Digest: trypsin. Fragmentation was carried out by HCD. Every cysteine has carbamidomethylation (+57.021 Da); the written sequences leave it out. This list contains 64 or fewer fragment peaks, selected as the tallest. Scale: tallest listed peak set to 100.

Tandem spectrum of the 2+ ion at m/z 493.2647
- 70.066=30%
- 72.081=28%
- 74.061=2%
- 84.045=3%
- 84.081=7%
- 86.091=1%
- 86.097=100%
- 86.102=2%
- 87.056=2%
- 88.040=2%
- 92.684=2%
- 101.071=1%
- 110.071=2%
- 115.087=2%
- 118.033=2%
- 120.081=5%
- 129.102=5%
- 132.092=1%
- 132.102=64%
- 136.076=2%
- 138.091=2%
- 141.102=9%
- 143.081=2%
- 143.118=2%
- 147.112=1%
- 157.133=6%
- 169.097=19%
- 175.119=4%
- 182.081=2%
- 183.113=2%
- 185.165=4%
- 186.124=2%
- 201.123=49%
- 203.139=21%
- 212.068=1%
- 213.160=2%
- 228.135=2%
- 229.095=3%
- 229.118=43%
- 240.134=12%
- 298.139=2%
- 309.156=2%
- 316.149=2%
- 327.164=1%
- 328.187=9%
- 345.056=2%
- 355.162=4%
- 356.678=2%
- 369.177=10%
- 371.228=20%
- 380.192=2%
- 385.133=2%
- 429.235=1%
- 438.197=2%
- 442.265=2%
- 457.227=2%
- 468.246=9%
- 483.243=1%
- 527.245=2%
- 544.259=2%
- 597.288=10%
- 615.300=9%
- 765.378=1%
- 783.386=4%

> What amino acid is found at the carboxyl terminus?
Residue: leucine or isoleucine (L/I).

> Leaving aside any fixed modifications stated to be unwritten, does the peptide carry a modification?
Negative.

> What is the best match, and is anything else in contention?
  DLVESAPAAL: firm

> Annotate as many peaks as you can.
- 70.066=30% Imm-P
- 72.081=28% Imm-V
- 74.061=2% none
- 84.045=3% Imm-E-H2O
- 84.081=7% none
- 86.091=1% none
- 86.097=100% Imm-L/I
- 86.102=2% none
- 87.056=2% none
- 88.040=2% a1
- 92.684=2% none
- 101.071=1% none
- 110.071=2% none
- 115.087=2% int(AA-CO)
- 118.033=2% none
- 120.081=5% none
- 129.102=5% none
- 132.092=1% none
- 132.102=64% y1
- 136.076=2% none
- 138.091=2% none
- 141.102=9% int(AP-CO)
- 143.081=2% int(AA)
- 143.118=2% none
- 147.112=1% none
- 157.133=6% none
- 169.097=19% int(AP)
- 175.119=4% none
- 182.081=2% none
- 183.113=2% none
- 185.165=4% int(LV-CO)
- 186.124=2% none
- 201.123=49% a2
- 203.139=21% y2
- 212.068=1% none
- 213.160=2% int(LV)
- 228.135=2% none
- 229.095=3% none
- 229.118=43% b2
- 240.134=12% int(APA)
- 298.139=2% int(VES-H2O)
- 309.156=2% none
- 316.149=2% int(VES)
- 327.164=1% int(SAPA)
- 328.187=9% b3
- 345.056=2% none
- 355.162=4% none
- 356.678=2% none
- 369.177=10% none
- 371.228=20% y4
- 380.192=2% none
- 385.133=2% none
- 429.235=1% a4
- 438.197=2% none
- 442.265=2% y5
- 457.227=2% b4
- 468.246=9% none
- 483.243=1% none
- 527.245=2% none
- 544.259=2% b5
- 597.288=10% b6-H2O
- 615.300=9% b6
- 765.378=1% b8-H2O
- 783.386=4% b8

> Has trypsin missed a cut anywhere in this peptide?
No missed sites.

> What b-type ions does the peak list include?
b2, b3, b4, b5, b6 and b8.